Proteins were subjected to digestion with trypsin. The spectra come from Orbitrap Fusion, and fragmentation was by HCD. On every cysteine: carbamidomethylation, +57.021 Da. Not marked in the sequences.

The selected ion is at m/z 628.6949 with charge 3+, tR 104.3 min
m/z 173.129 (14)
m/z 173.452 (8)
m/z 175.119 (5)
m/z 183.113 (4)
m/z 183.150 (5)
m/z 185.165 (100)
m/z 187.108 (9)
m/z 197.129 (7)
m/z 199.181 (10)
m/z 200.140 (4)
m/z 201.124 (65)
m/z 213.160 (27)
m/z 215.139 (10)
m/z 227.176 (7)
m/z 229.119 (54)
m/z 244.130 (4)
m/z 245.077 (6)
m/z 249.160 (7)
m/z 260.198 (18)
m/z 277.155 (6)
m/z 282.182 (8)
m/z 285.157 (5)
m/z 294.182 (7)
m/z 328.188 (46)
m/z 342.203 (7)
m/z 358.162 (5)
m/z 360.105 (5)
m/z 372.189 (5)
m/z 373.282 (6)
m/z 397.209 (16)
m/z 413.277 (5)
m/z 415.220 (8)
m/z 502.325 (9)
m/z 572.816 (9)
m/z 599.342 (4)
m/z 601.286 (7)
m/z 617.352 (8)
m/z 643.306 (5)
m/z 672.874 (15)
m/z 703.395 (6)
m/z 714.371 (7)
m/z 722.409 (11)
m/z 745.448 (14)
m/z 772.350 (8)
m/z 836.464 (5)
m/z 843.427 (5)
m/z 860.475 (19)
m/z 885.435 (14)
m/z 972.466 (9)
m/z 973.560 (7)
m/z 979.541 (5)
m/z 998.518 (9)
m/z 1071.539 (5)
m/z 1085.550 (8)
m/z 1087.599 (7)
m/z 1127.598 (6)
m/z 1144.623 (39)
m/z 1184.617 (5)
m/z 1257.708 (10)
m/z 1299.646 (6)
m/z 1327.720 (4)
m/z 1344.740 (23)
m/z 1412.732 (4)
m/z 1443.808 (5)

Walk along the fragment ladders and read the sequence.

Precursor: m/z 628.6949; charge: 3+; neutral mass: 1883.063 Da.

Reading from the C-terminal end, the y series starts at water plus a proton (19.018):
y2 260.198: +241.180 = a gap, perhaps K + L/I
y3 373.282: +113.084 = L/I
y4 502.325: +129.043 = E
y5 617.352: +115.027 = D
y6 745.448: +128.096 = K
y7 860.475: +115.027 = D
y8 973.560: +113.085 = L/I
y9 1087.599: +114.039 = N
y10 1144.623: +57.024 = G
y11 1257.708: +113.085 = L/I
y12 1344.740: +87.032 = S
y13 1443.808: +99.068 = V
Remaining mass between the last y ion and MH+: 440.26 = an open gap

b ladder (N-terminus first), start = proton (1.007):
b2 213.160: +212.153 = a gap, perhaps L/I + V
b3 328.188: +115.028 = D

Joining the ladders at b 328.188 and y 1443.808: 113.08 = L/I

What the steps support is [212.153]DLVSLGNLDKDEL[241.180]; they leave the rest open. Mass does not tell L from I, so L stands for either.

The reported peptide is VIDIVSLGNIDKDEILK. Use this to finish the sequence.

212.153 = VI (calculated 212.152)
241.180 = LK (calculated 241.179)
Whole peptide: calculated 1883.062 Da, measured 1883.063.

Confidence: near certain, 99%
Peak annotations: 260.198 (y2), 373.282 (y3), 502.325 (y4), 617.352 (y5), 745.448 (y6), 860.475 (y7), 973.560 (y8), 1087.599 (y9), 1144.623 (y10), 572.816 (y10²⁺), 1257.708 (y11), 1344.740 (y12), 672.874 (y12²⁺), 1443.808 (y13), 722.409 (y13²⁺), 836.464 (y15²⁺), 213.160 (b2), 328.188 (b3), 599.342 (y5-H2O), 1127.598 (y10-NH3), 1327.720 (y12-NH3), 185.165 (a2), 173.129 (int. SL-CO), 183.113 (int. SL-H2O), 187.108 (int. VS), 199.181 (int. IL-CO), 201.124 (int. SL), 227.176 (int. IL), 229.119 (int. ID), 244.130 (int. DK), 245.077 (int. DE), 285.157 (int. LGN), 342.203 (int. IDI), 358.162 (int. DEI), 372.189 (int. SLGN), 413.277 (int. IVSL), 415.220 (int. DIVS)